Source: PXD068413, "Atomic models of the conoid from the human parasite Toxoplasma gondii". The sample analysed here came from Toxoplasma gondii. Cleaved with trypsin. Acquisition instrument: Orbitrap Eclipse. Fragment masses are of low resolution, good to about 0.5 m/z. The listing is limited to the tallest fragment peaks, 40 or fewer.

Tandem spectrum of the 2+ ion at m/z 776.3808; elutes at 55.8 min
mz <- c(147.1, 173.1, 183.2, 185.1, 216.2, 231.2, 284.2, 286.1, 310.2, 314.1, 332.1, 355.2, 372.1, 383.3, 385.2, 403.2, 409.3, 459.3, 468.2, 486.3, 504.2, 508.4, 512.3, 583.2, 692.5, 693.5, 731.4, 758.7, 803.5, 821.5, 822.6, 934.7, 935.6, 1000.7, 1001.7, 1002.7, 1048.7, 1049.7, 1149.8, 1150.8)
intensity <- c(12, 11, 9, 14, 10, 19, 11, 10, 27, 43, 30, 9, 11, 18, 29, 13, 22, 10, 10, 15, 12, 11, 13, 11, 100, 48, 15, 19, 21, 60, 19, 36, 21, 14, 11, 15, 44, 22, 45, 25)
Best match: DDTATNLEPSVVYK (0.99)
Monoisotopic mass: 1550.7464 Da; Backbone bonds with an ion: 11 of 13; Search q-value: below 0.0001; Protein's organism: Toxoplasma gondii; Observed mass: 1550.747 Da
Peak identities: y1 = 147.1, b2 = 231.2, y2 = 310.2, b3-H2O = 314.1, b3 = 332.1, b4-H2O = 385.2, b4 = 403.2, y3 = 409.3, b5-H2O = 486.3, b5 = 504.2, y4 = 508.4, y6 = 692.5, y6+i = 693.5, b7 = 731.4, y7-H2O = 803.5, y7 = 821.5, y7+i = 822.6, y8 = 934.7, y8+i = 935.6, y9 = 1048.7, y9+i = 1049.7, y10 = 1149.8, y10+i = 1150.8